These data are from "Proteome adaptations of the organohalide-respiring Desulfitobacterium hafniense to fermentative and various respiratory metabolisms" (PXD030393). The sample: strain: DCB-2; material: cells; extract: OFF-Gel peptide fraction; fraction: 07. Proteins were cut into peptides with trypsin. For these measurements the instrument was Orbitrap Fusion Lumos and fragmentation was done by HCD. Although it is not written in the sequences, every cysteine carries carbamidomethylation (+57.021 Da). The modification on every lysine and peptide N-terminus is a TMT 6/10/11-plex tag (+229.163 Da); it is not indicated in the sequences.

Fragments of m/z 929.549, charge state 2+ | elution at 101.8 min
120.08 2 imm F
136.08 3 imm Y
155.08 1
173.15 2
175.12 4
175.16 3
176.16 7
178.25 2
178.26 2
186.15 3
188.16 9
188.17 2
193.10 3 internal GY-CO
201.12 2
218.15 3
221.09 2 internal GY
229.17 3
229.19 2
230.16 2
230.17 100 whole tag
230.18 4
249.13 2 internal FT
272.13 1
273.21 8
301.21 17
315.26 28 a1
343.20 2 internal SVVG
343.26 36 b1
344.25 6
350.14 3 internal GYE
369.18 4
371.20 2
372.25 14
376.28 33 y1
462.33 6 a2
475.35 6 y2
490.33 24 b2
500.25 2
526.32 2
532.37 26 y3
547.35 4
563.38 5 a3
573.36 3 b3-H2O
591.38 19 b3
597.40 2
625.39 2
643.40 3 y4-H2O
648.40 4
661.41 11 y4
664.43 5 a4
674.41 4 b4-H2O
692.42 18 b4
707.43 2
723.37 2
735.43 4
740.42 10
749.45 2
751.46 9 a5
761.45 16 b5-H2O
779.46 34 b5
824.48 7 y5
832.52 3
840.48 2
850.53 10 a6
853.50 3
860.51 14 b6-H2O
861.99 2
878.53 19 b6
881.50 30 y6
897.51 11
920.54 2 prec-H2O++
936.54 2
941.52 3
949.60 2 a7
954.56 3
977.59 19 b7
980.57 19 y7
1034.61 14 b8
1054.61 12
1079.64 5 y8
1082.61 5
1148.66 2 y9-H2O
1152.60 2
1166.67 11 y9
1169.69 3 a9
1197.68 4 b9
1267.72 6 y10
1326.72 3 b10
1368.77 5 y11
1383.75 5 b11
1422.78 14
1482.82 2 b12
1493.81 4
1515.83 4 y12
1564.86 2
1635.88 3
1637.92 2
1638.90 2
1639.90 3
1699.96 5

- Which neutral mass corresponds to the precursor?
  Applying (m/z − 1.00728) × 2 yields 1857.083 Da.

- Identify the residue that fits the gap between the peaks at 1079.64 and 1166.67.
  Observed difference: 87.03. Matching residue: serine (S). Residue mass: 87.03.

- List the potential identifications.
  LFTTSVVGYEGVK - secure